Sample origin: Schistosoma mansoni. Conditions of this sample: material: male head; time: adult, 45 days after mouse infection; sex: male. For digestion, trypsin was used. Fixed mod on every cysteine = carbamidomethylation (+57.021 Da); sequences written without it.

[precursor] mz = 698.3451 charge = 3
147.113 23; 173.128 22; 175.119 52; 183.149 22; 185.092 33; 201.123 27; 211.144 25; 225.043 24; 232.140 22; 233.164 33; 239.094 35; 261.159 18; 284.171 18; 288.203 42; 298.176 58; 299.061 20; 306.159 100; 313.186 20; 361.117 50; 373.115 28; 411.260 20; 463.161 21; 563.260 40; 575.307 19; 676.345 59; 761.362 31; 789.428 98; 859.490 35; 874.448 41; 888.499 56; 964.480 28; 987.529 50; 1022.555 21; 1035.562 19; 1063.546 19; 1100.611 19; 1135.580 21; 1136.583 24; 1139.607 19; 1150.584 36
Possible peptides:
1) ENM[Oxidation]FVFGLTVEQVDALHK, 60%
Observed mass: 2092.013 Da
Ions assigned: 147.113 = y1, 284.171 = y2, 1139.607 = y10, 373.115 = b3-H2O